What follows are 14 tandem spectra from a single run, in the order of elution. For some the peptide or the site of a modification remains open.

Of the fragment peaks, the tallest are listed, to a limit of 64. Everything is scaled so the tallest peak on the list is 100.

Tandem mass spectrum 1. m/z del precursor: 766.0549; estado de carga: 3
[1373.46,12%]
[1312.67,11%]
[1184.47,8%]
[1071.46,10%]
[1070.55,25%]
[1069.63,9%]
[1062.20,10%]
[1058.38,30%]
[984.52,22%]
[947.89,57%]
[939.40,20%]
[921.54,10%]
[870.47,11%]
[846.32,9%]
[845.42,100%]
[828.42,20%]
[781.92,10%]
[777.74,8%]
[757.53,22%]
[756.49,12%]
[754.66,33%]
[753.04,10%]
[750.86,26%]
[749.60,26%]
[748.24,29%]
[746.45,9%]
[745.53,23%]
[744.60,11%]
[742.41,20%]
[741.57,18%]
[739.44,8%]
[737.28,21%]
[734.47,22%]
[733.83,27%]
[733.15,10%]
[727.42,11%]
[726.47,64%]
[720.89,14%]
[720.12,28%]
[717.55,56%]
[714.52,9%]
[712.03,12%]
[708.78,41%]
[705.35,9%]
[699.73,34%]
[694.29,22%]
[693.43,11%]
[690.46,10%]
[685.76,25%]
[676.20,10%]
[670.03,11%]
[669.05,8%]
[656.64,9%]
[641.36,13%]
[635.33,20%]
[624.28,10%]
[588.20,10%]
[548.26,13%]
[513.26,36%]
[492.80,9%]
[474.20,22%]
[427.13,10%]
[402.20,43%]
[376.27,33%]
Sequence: [TMT6plex]-GN[Deamidated]WEQPQNQNQTQHK[TMT6plex] (firm)
Marked peaks: 845.42 -> b5, 726.47 -> y10^2, 947.89 -> y13^2, 402.20 -> b2, 513.26 -> y2, 376.27 -> y1, 1070.55 -> b7, 984.52 -> y6, 742.41 -> y4, 828.42 -> b12^2 or b5-17, 641.36 -> y3, 870.47 -> y5, 1312.67 -> b9, 1071.46 -> b7 13C, 588.20 -> b3, 846.32 -> b5 13C, 492.80 -> y6^2, 1184.47 -> b8

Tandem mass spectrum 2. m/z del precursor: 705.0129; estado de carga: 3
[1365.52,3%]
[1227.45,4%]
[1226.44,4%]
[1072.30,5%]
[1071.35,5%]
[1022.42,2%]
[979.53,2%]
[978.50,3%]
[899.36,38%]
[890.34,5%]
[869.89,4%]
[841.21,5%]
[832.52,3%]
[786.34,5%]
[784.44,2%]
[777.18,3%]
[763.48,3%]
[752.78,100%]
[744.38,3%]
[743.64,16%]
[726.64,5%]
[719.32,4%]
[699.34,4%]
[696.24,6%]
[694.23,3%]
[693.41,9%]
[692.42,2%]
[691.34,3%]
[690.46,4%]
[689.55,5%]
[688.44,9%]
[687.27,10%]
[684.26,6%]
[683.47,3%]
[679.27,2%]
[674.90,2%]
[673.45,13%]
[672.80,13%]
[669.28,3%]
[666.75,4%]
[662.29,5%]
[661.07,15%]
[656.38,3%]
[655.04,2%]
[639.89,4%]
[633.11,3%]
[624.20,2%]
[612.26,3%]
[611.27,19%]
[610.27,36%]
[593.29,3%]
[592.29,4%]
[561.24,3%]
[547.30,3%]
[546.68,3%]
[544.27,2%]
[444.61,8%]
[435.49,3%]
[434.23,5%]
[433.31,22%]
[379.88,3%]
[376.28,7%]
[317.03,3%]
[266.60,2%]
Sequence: TSQPPVPQGEAEEDSQGK[TMT6plex] (firm)
Marked peaks: 752.78 -> y12^2, 899.36 -> y15^2, 610.27 -> b6, 433.31 -> y2, 743.64 -> y12-18^2, 376.28 -> y1, 434.23 -> y2 13C, 592.29 -> b6-18, 639.89 -> y10^2, 317.03 -> b3, 561.24 -> y3, 763.48 -> y5

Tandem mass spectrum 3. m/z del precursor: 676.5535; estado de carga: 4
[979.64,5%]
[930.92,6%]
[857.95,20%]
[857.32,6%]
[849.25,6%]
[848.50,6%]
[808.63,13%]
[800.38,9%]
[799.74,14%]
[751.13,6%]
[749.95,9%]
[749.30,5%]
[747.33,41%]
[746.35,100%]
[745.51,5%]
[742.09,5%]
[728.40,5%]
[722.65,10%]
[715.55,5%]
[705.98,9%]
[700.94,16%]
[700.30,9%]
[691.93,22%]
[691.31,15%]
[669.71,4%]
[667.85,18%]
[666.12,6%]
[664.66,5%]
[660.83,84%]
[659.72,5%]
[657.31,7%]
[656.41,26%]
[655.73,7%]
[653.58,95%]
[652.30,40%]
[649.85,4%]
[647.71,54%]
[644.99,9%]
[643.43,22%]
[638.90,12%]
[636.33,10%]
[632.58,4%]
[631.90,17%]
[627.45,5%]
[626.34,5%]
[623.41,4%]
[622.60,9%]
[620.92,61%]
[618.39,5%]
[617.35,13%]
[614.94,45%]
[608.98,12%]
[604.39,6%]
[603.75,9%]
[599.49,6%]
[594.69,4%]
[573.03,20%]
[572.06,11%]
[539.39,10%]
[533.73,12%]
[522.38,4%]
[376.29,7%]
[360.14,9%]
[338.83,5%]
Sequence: [TMT6plex]-EEEEPM[Oxidation]DTSS[Phospho]VTHTEHYK[TMT6plex] (tentative); alternatively [TMT6plex]-EEEEPM[Oxidation]DTS[Phospho]SVTHTEHYK[TMT6plex] (speculative); alternatively [TMT6plex]-EEEEPM[Oxidation]DTSSVT[Phospho]HTEHYK[TMT6plex] (speculative); alternatively [TMT6plex]-EEEEPM[Oxidation]DTSSVTHT[Phospho]EHYK[TMT6plex] (speculative)
The peaks do not settle the modification site.
Marked peaks for the leading candidate: 746.35 -> b4, 653.58 -> y14^3, 620.92 -> y13^3 or y14-98^3, 647.71 -> b9^2, 747.33 -> b4 13C, 652.30 -> precursor-98^4, 573.03 -> y7^2, 799.74 -> y11^2, 808.63 -> y12-98^2, 617.35 -> b3, 533.73 -> y11^3, 572.06 -> y12^3, 539.39 -> y2, 622.60 -> y8^2, 705.98 -> y9^2, 376.29 -> y1, 857.32 -> y12^2, 749.30 -> y10^2, 728.40 -> b4-18, 618.39 -> b3 13C, 979.64 -> y14^2

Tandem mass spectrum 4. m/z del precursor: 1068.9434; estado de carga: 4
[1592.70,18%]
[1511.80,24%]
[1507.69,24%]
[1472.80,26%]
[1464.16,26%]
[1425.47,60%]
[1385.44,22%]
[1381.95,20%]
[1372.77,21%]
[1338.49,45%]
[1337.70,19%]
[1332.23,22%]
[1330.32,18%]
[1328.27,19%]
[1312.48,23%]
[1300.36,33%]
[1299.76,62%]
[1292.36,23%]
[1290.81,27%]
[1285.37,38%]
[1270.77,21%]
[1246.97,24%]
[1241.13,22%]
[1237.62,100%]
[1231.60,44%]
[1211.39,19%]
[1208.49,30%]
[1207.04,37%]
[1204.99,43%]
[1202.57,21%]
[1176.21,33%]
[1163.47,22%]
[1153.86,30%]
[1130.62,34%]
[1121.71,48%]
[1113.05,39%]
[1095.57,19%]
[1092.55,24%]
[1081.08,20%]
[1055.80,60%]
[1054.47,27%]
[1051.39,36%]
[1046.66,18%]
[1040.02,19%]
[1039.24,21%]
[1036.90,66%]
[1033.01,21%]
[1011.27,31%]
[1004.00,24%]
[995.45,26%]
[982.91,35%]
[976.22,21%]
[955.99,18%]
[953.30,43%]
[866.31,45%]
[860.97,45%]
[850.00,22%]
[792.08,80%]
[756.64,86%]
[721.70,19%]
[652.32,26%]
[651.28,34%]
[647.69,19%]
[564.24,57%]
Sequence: [TMT6plex]-LHSAEQDADDEAADDTDDTS[Phospho]SVTSSASSTTSSQSGSGTSR (speculative); alternatively [TMT6plex]-LHSAEQDADDEAADDTDDTSSVTS[Phospho]SASSTTSSQSGSGTSR (speculative); alternatively [TMT6plex]-LHSAEQDADDEAADDTDDTSS[Phospho]VTSSASSTTSSQSGSGTSR (speculative); alternatively [TMT6plex]-LHSAEQDADDEAADDTDDTSSVTSS[Phospho]ASSTTSSQSGSGTSR (speculative)
The peaks do not settle the modification site.
Marked peaks for the leading candidate: 756.64 -> b12^2, 792.08 -> b13^2, 1299.76 -> b22^2, 564.24 -> y6, 866.31 -> y9, 953.30 -> y10, 651.28 -> y7, 1054.47 -> y11, 1472.80 -> b26^2 or y30-18^2, 1511.80 -> b12, 1312.48 -> y14-17, 1241.13 -> b21-18^2, 1381.95 -> y28^2

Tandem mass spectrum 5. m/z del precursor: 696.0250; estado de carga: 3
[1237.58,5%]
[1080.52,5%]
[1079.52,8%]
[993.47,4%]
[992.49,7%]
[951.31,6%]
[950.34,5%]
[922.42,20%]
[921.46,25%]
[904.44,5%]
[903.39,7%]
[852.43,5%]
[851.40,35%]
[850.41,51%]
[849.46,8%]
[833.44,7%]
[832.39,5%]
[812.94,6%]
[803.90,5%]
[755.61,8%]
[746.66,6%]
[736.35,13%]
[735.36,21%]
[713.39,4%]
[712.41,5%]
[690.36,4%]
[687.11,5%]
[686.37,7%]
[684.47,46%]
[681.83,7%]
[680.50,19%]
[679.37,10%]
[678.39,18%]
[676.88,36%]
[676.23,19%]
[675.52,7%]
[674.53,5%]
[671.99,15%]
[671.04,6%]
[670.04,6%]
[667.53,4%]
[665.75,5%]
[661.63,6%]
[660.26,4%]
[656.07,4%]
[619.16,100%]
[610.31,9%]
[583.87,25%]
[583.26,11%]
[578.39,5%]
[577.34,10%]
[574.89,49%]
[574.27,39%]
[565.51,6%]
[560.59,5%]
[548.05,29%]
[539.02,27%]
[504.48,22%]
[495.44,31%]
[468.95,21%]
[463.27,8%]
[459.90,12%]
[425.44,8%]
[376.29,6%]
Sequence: [TMT6plex]-FTFSHSASAAN[Deamidated]GTNSK[TMT6plex] (firm)
Marked peaks: 619.16 -> y11^2 or b10^2, 850.41 -> y6, 574.27 -> b9-18^2, 851.40 -> y6 13C, 548.05 -> b8^2, 539.02 -> b8-18^2, 921.46 -> y7, 504.48 -> b7^2, 468.95 -> b6^2, 735.36 -> y5, 676.23 -> b11^2, 678.39 -> y4, 459.90 -> b6-18^2, 583.26 -> b9^2, 577.34 -> y3, 679.37 -> y4 13C, 1079.52 -> y9, 425.44 -> b5^2, 849.46 -> b5, 463.27 -> y2, 992.49 -> y8, 833.44 -> y6-17, 903.39 -> y7-18, 376.29 -> y1, 712.41 -> b4, 1080.52 -> y9 13C, 578.39 -> y3 13C, 1237.58 -> y11, 993.47 -> y8 13C

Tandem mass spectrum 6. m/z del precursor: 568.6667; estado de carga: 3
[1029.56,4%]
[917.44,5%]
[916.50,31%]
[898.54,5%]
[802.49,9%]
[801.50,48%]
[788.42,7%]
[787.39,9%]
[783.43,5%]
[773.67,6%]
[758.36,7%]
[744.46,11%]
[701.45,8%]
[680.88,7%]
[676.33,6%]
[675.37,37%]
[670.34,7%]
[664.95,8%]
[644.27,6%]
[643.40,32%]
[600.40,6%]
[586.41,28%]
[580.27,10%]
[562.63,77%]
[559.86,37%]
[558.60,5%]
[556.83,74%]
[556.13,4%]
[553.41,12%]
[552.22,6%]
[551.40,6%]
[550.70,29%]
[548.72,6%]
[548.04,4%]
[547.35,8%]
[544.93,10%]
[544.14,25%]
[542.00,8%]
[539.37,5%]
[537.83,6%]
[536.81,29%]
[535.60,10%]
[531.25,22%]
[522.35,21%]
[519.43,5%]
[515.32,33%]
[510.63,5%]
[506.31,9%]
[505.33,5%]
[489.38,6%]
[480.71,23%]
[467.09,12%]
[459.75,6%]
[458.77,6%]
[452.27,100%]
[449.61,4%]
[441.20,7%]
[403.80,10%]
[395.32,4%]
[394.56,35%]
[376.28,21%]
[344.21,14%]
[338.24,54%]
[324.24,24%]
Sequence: [TMT6plex]-NPPHLN[Deamidated]GTGPLK[TMT6plex] (firm)
Marked peaks: 452.27 -> b6^2, 562.63 -> precursor-18^3, 338.24 -> b4^2, 801.50 -> y6, 675.37 -> b4, 559.86 -> b9^2, 515.32 -> y8^2, 643.40 -> y4, 916.50 -> y7, 550.70 -> b9-18^2, 586.41 -> y3, 480.71 -> b7^2, 531.25 -> b8^2, 522.35 -> b8-18^2, 376.28 -> y1, 344.21 -> b1, 744.46 -> y5, 506.31 -> y8-18^2, 802.49 -> y6 13C, 664.95 -> b11^2, 680.88 -> y11^2, 441.20 -> b2, 676.33 -> b4 13C, 458.77 -> y7^2, 644.27 -> y4 13C, 489.38 -> y2, 917.44 -> y7 13C, 898.54 -> y7-18, 1029.56 -> y8

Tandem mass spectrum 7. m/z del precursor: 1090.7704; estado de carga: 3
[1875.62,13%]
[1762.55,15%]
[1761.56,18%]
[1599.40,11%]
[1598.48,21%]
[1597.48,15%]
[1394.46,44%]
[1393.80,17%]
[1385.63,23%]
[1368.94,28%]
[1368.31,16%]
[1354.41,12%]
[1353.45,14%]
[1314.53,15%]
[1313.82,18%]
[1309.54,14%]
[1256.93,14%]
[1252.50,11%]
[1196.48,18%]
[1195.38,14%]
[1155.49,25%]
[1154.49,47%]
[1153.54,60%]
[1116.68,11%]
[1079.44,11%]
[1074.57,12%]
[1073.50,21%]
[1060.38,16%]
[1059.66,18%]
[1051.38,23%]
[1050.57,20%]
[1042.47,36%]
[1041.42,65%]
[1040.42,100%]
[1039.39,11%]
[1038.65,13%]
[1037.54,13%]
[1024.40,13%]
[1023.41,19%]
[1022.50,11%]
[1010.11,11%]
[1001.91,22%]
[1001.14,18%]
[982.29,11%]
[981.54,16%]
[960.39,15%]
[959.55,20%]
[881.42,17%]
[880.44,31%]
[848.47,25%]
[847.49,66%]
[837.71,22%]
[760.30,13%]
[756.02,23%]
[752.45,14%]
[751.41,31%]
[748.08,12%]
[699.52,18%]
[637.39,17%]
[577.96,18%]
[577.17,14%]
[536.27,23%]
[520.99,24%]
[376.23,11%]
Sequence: VNDGVC[Carbamidomethyl]DC[Carbamidomethyl]C[Carbamidomethyl]DGTDEYNSGVIC[Carbamidomethyl]ENTC[Carbamidomethyl]K[TMT6plex] (firm)
Marked peaks: 1040.42 -> y6, 1041.42 -> y6 13C, 1153.54 -> y7, 1154.49 -> y7 13C, 880.44 -> y5, 751.41 -> y4, 520.99 -> y6^2, 756.02 -> y11^2, 536.27 -> y2, 959.55 -> y14^2, 1050.57 -> b19-18^2, 1023.41 -> y6-17, 1059.66 -> b19^2, 1313.82 -> y20^2, 1393.80 -> y21^2, 637.39 -> y3, 881.42 -> y5 13C, 981.54 -> b17^2, 1368.31 -> b24^2, 1597.48 -> b14, 1353.45 -> b12, 1195.38 -> b10, 752.45 -> y4 13C, 1309.54 -> y9, 760.30 -> b7, 1024.40 -> y6-17 13C, 1354.41 -> b12 13C, 1010.11 -> y15^2 or b18^2, 1252.50 -> y8 or b11, 1022.50 -> y6-18, 376.23 -> y1

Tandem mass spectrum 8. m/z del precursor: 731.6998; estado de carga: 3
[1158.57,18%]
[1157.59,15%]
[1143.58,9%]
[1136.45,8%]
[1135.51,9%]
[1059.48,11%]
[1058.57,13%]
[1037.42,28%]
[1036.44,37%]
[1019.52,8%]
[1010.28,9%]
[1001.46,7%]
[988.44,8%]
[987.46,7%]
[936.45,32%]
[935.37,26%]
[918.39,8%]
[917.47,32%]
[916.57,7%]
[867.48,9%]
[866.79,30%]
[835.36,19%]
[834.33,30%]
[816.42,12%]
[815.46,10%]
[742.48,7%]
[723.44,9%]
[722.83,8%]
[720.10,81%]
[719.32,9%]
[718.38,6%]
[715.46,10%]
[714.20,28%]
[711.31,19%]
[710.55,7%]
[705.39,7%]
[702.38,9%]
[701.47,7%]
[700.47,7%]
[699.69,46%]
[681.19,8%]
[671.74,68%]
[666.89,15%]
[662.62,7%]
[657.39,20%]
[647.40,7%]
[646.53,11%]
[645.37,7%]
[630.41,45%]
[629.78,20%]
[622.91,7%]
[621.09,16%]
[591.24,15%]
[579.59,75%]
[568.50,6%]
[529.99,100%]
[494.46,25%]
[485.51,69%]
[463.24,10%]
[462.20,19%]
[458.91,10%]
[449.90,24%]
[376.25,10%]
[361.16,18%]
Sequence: [TMT6plex]-GSS[Formyl]GVGLTAAVTTDQETGER (tentative); alternatively [TMT6plex]-GS[Formyl]SGVGLTAAVTTDQETGER (tentative)
The peaks do not settle the modification site.
Marked peaks for the leading candidate: 529.99 -> b10^2, 579.59 -> b11^2, 1036.44 -> y9, 936.45 -> b18-18^2, 834.33 -> y7, 1037.42 -> y9 13C, 935.37 -> y8, 629.78 -> b12^2, 462.20 -> y4, 835.36 -> y7 13C, 361.16 -> y3, 1157.59 -> b11, 591.24 -> y5, 1058.57 -> b10, 1059.48 -> b10 13C, 815.46 -> b7, 1135.51 -> y10, 702.38 -> b6, 719.32 -> y6, 1010.28 -> b19^2, 1136.45 -> y10 13C, 916.57 -> b8, 645.37 -> b5, 987.46 -> b9, 568.50 -> y10^2

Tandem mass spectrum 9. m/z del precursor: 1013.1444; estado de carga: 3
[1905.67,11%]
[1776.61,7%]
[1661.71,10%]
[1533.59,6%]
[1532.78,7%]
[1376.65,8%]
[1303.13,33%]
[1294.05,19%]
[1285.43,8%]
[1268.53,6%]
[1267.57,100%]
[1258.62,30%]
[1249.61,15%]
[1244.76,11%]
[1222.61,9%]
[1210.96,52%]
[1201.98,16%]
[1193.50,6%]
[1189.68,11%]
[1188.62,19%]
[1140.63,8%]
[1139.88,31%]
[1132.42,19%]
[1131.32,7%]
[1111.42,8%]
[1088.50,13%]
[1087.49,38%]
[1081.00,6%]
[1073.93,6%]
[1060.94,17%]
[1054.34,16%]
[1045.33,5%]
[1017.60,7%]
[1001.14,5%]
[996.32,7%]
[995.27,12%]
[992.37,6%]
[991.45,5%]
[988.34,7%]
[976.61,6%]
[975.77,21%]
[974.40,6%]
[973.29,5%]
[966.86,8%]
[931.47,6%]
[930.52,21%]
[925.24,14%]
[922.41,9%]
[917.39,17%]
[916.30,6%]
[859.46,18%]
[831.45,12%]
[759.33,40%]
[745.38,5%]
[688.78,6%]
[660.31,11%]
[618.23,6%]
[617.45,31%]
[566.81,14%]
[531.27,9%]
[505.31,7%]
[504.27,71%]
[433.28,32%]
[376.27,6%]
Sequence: [TMT6plex]-EGDEVGTGITDDNEDEN[Deamidated]SANQIAGK[TMT6plex] (good)
Marked peaks: 1267.57 -> b22^2, 504.27 -> y3, 1210.96 -> b21^2, 759.33 -> b5, 1087.49 -> b9, 1303.13 -> b23^2, 433.28 -> y2, 617.45 -> y4, 1139.88 -> y20^2, 1258.62 -> b22-18^2, 930.52 -> y7, 975.77 -> y16^2, 1294.05 -> b23-18^2, 1132.42 -> y9, 1188.62 -> b10, 859.46 -> y6, 1060.94 -> y18^2, 917.39 -> b7, 1054.34 -> b18^2, 1201.98 -> b21-18^2, 925.24 -> y15^2, 566.81 -> y9^2, 1088.50 -> b9 13C, 831.45 -> b14^2, 1905.67 -> b16, 660.31 -> b4, 1661.71 -> b14, 531.27 -> b3, 1376.65 -> y11, 966.86 -> y16-18^2, 1111.42 -> y19^2, 1532.78 -> b13, 1776.61 -> b15, 505.31 -> y3 13C, 1017.60 -> y8, 931.47 -> y7 13C, 1533.59 -> b13 13C, 376.27 -> y1, 688.78 -> y11^2, 974.40 -> b8, 916.30 -> y15-18^2, 1081.00 -> b19-18^2, 745.38 -> y5, 1045.33 -> b18-18^2

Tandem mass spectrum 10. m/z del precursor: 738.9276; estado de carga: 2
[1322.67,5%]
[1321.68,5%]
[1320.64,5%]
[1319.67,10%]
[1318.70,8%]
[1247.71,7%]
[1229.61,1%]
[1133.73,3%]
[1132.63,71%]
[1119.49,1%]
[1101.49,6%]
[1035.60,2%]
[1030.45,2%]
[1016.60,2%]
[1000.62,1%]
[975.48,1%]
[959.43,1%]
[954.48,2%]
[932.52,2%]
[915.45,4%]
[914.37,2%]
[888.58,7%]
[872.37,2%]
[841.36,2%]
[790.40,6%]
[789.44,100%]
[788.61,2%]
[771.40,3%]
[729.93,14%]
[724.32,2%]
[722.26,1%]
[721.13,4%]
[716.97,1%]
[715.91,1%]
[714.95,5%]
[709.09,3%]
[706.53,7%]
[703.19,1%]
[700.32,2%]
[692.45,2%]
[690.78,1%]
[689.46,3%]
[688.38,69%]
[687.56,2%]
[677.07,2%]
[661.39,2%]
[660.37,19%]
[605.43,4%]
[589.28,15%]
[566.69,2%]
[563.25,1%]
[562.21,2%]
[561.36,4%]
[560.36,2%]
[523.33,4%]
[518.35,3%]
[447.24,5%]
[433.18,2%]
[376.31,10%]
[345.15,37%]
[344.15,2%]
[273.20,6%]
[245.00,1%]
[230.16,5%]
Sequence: [TMT6plex]-DPFVPSSAAK[TMT6plex] (firm)
Marked peaks: 789.44 -> y6, 1132.63 -> y9, 688.38 -> b4, 345.15 -> b1, 660.37 -> a4, 589.28 -> b3, 729.93 -> precursor-18^2, 376.31 -> y1, 888.58 -> y7, 1101.49 -> b9, 790.40 -> y6 13C, 447.24 -> y2, 605.43 -> y4, 561.36 -> a3, 1133.73 -> y9 13C, 518.35 -> y3, 771.40 -> y6-18, 689.46 -> b4 13C, 692.45 -> y5, 1030.45 -> b8, 959.43 -> b7

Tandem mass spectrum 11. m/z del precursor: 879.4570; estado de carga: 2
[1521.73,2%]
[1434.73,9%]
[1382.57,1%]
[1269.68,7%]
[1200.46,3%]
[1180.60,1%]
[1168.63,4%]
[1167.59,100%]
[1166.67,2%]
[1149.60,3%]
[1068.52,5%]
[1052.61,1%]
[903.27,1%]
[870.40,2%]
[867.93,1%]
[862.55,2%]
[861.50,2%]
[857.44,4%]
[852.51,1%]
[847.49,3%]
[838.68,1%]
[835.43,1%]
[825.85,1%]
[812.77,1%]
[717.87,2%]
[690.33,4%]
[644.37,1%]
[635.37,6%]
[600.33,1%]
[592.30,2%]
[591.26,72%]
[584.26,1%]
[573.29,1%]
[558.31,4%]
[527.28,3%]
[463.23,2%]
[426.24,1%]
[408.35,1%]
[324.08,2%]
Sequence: [TMT6plex]-AVGTPGGGGGGAVPGISAM[Oxidation] (good)
Marked peaks: 1167.59 -> b13, 591.26 -> y6, 1434.73 -> b16, 1068.52 -> b12, 1168.63 -> b13 13C, 690.33 -> y7, 558.31 -> b4, 857.44 -> y10-18, 1200.46 -> y15, 1149.60 -> b13-18, 592.30 -> y6 13C, 324.08 -> y3, 870.40 -> precursor-18^2

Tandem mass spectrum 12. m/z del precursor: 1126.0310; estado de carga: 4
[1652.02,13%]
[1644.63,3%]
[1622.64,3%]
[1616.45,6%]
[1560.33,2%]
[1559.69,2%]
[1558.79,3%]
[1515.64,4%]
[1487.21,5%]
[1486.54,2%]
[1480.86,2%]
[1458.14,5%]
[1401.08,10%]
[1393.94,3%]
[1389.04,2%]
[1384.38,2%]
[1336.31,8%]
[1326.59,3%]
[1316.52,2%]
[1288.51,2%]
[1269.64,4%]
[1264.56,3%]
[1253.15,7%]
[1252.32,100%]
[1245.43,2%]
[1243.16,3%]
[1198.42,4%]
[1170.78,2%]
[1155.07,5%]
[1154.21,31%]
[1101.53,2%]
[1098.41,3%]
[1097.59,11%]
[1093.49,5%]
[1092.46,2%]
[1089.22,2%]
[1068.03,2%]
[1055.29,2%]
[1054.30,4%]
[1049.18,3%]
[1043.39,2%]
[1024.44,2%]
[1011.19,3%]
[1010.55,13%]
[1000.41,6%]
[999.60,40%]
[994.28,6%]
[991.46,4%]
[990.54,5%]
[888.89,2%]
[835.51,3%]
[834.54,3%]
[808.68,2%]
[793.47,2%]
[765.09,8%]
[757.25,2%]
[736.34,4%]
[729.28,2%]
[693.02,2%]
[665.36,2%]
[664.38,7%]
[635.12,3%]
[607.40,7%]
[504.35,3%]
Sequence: [TMT6plex]-SEPVDVK[TMT6plex]PFASC[Carbamidomethyl]EDSEAPVPAEDGGSDAGM[Oxidation]C[Carbamidomethyl]GLC[Carbamidomethyl]QK[TMT6plex] as its M+1 isotope (firm)
Marked peaks: 1252.32 -> b19^2, 999.60 -> y17^2, 1154.21 -> b17^2, 1652.02 -> b28^2, 1010.55 -> b14^2, 1097.59 -> y19^2, 1401.08 -> b22^2, 1336.31 -> b21^2, 664.38 -> y3, 607.40 -> b7^2, 1616.45 -> b27^2, 1269.64 -> y9, 834.54 -> y5, 1558.79 -> b26^2, 1049.18 -> y18^2, 504.35 -> y2, 793.47 -> y13^2, 665.36 -> y3 13C, 808.68 -> b11^2

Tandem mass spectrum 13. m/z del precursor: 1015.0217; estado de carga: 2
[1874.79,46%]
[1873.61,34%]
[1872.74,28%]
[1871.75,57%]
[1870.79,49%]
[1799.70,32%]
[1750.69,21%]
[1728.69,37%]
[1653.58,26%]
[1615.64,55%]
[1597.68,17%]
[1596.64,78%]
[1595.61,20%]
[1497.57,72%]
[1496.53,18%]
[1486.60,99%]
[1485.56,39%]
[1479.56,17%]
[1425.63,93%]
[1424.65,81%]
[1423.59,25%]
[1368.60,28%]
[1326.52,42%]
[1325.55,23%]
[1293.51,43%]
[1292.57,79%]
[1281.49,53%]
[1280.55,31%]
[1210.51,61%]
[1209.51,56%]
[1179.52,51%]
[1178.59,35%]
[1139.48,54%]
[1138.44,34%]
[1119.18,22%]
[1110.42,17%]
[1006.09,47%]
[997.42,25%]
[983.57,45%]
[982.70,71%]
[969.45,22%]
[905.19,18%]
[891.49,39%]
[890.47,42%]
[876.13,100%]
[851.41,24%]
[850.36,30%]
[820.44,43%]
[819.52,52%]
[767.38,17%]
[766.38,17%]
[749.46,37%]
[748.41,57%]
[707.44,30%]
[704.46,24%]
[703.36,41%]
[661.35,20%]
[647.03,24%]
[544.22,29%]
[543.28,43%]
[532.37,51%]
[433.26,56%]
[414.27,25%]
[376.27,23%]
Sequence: [TMT6plex]-ALEC[Carbamidomethyl]FC[Carbamidomethyl]QAASEVGK[TMT6plex] as its M+1 isotope (firm)
Marked peaks: 748.41 -> y5, 433.26 -> y2, 1209.51 -> b8, 819.52 -> y6, 532.37 -> y3, 543.28 -> b3, 890.47 -> y7, 703.36 -> b4, 1485.56 -> y11, 1178.59 -> y9, 1138.44 -> b7, 1280.55 -> b9, 850.36 -> b5, 414.27 -> b2, 704.46 -> b4 13C, 1325.55 -> y10, 376.27 -> y1, 1595.61 -> b12, 661.35 -> y4, 1496.53 -> b11, 1110.42 -> a7, 1479.56 -> b11-17

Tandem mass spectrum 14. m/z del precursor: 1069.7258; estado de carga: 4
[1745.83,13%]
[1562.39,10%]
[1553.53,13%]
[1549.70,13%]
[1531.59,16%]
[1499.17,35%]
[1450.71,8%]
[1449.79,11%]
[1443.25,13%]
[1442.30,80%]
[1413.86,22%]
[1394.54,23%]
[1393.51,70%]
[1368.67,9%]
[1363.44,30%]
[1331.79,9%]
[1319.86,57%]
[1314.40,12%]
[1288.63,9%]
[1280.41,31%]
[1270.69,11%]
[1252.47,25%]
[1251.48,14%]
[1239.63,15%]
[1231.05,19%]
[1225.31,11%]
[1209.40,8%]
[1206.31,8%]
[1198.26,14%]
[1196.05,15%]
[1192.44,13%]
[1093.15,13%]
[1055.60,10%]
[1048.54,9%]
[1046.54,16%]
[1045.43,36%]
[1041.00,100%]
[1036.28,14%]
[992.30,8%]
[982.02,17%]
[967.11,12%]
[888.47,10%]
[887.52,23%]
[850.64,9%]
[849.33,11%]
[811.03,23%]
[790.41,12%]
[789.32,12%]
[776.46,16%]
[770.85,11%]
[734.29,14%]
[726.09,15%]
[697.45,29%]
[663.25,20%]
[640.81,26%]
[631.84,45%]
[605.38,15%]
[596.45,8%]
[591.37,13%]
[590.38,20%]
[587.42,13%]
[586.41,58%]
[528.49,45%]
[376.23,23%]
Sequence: [TMT6plex]-C[Carbamidomethyl]SSVADSGDTAIGTSC[Carbamidomethyl]SDIAEDFC[Carbamidomethyl]SSSGS[Phospho]PPFQPIK[TMT6plex] (fair); alternatively [TMT6plex]-C[Carbamidomethyl]SSVADSGDTAIGTSC[Carbamidomethyl]SDIAEDFC[Carbamidomethyl]SS[Phospho]SGSPPFQPIK[TMT6plex] (speculative); alternatively [TMT6plex]-C[Carbamidomethyl]SSVADSGDTAIGTSC[Carbamidomethyl]SDIAEDFC[Carbamidomethyl]SSS[Phospho]GSPPFQPIK[TMT6plex] (speculative); alternatively [TMT6plex]-C[Carbamidomethyl]SSVADSGDTAIGTSC[Carbamidomethyl]SDIAEDFC[Carbamidomethyl]S[Phospho]SSGSPPFQPIK[TMT6plex] (speculative)
The peaks do not settle the modification site.
Marked peaks for the leading candidate: 1442.30 -> y24^2, 1393.51 -> b12, 586.41 -> y3, 1319.86 -> y21^2, 528.49 -> y7^2, 1045.43 -> precursor-98^4, 1280.41 -> b11, 1363.44 -> y22^2, 697.45 -> y4-17 or b12^2, 640.81 -> b11^2 or y9^2, 1252.47 -> a11, 376.23 -> y1, 1394.54 -> b12 13C, 1413.86 -> y23^2, 663.25 -> b4, 982.02 -> y15^2, 776.46 -> b14^2, 1196.05 -> y19^2, 1239.63 -> y20^2, 605.38 -> b10^2, 734.29 -> b5, 587.42 -> y3 13C, 1093.15 -> b20^2, 849.33 -> b6, 1449.79 -> y25-98^2, 770.85 -> y12^2, 1270.69 -> y21-98^2, 1055.60 -> y7, 1562.39 -> b29-98^2, 1048.54 -> b19-18^2, 1288.63 -> b23^2, 1368.67 -> b24^2, 1209.40 -> b10

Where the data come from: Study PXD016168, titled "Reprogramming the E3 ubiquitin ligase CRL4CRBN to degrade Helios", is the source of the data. The analysed material came from Homo sapiens. Sample conditions: run type: fraction series; strain: Jurkat; material: cells; health: T-cell acute lymphoblastic leukemia cell line; time: 4 hours; tmt channels: vehicle (DMSO) x3, ALV1 1 µM, ALV2 1 µM; fraction: 1. The protein sample was treated with trypsin for digestion. The instrument was Orbitrap Fusion Lumos, and the fragmentation method was CID. MS2 resolution: low (0.5 m/z tolerance).